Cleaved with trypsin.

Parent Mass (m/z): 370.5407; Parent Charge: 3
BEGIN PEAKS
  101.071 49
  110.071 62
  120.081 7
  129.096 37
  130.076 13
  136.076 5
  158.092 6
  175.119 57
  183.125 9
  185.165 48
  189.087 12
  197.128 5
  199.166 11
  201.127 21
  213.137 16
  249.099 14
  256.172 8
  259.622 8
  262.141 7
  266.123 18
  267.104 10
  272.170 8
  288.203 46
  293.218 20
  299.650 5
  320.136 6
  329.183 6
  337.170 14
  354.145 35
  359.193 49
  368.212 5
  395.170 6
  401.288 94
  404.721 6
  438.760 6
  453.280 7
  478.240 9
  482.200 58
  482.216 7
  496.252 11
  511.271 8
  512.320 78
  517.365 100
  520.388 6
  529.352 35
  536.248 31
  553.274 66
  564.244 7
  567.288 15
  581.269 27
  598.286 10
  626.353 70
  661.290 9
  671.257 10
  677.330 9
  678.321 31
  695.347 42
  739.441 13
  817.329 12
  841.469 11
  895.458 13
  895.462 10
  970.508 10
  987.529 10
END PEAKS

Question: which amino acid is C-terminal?
Arginine, written R.

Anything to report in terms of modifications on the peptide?
No, there is none to report.

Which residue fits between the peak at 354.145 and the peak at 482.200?
The match is glutamine (Q): gap 128.055, residue mass 128.059.

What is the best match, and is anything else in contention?
* SEHQVQLIR [99%]

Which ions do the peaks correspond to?
m/z 401.29: y3
m/z 512.32: y4-NH3
m/z 553.27: a5
m/z 110.07: H immonium
m/z 482.20: b4
m/z 175.12: y1
m/z 101.07: Q immonium
m/z 288.20: y2
m/z 529.35: y4
m/z 354.15: b3
m/z 581.27: b5
m/z 739.44: y6-NH3
m/z 189.09: a2
m/z 564.24: b5-NH3
m/z 395.17: int EHQ
m/z 158.09: y1-NH3
m/z 438.76: y7-NH3++